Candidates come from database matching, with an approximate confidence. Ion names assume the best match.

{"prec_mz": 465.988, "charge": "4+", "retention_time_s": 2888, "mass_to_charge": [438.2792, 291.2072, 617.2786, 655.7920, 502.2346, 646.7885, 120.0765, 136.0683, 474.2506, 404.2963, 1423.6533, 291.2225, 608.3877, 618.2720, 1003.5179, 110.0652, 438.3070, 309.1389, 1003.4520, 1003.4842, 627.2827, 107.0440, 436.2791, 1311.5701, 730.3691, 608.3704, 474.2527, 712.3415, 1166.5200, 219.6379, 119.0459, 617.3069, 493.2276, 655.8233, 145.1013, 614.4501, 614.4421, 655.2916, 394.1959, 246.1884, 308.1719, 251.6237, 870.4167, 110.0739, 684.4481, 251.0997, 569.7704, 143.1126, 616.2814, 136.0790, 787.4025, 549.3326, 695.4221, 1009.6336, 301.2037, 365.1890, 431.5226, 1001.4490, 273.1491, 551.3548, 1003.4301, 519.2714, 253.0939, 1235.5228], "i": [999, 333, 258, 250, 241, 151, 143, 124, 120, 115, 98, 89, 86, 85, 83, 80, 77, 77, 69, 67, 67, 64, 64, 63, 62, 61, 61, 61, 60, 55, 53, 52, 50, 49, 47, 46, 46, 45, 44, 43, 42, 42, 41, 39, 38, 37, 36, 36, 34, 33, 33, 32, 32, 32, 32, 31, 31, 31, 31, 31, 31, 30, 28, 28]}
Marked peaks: 438.28 y2 +FK[iTRAQ4plex] | 608.39 y4 +GI | 695.42 y5 +S | 308.17 b1 +[iTRAQ4plex]-Y | 365.19 b2 +G | 617.28 b4 +HD | 309.14 b4^2+ | 730.37 b5 +L | 394.20 b6^2+ +G | 1003.45 b8 +TD | 502.23 b8^2+ | 1166.52 b9 +Y | 627.28 b10^2+ +S | 655.79 b11^2+ +G | 1423.65 b12 +I | 712.34 b12^2+ | 870.42 b7-H2O | 493.23 b8-H2O^2+ | 1235.52 b10-H2O | 618.27 b10-H2O^2+ | 646.79 b11-H2O^2+ | 474.25 a3 | 251.10 internal-YS | 253.09 internal-HD | 110.07 imm H
ID: [iTRAQ4plex]-YGHDLGTDYSGIFK[iTRAQ4plex], probability 99%
Modifications: an iTRAQ 4-plex tag on the N-terminus and an iTRAQ 4-plex tag on K14
Chemical formula: C80[13C]6H125N19[15N]2O25
Matched intensity: 55%
Cleavages seen: 10 of 13
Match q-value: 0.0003
Precursor neutral mass: 1859.923 Da

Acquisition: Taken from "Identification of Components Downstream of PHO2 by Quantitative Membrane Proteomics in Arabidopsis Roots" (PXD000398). Sampled organism(s): Arabidopsis thaliana. Sample conditions: material: root; fraction: SCX fraction 48. Cleavage enzyme: trypsin. The experiment used TripleTOF 5600 as its mass spectrometer.